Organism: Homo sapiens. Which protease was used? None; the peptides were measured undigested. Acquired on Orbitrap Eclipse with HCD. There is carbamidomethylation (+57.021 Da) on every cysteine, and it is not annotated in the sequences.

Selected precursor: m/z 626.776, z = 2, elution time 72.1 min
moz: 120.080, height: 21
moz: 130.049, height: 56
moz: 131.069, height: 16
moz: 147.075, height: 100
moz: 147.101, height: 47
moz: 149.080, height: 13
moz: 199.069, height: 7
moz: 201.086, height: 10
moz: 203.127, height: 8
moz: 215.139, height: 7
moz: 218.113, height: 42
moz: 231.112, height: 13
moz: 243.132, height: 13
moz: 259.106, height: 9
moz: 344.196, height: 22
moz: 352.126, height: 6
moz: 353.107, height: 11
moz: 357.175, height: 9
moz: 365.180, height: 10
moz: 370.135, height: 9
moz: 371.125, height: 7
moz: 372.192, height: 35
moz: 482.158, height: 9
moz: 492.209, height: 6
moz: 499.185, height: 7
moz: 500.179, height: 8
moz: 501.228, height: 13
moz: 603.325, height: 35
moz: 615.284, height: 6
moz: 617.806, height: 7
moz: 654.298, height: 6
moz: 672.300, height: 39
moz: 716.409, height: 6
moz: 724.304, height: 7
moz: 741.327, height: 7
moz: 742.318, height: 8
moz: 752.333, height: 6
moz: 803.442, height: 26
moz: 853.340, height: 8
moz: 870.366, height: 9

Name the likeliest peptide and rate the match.
[Gln->pyro-Glu]-QFIENGSEFAQ, 0.99

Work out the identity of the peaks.
m/z 147.08: y1
m/z 130.05: y1-NH3
m/z 218.11: y2
m/z 672.30: b6
m/z 372.19: b3
m/z 344.20: a3
m/z 120.08: immonium F
m/z 501.23: b4
m/z 231.11: a2
m/z 243.13: internal IE
m/z 201.09: y2-NH3
m/z 365.18: y3
m/z 259.11: b2
m/z 357.18: internal IEN
m/z 870.37: b8-H2O
m/z 742.32: b7-NH3
m/z 215.14: internal IE-CO
m/z 741.33: b7-H2O
m/z 752.33: y7
m/z 615.28: b5
m/z 654.30: b6-H2O

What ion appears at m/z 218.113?
The ion observed at m/z 218.113 is y2. It represents the last 2 residues (AQ), charge 1+.

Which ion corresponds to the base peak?
m/z 147.075 represents y1, namely the last residue (Q), charge 1+.

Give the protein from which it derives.
Extracellular glycoprotein lacritin (LACRT, Q9GZZ8), residues 115 to 125.

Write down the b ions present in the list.
b2, b3, b4, b5 and b6.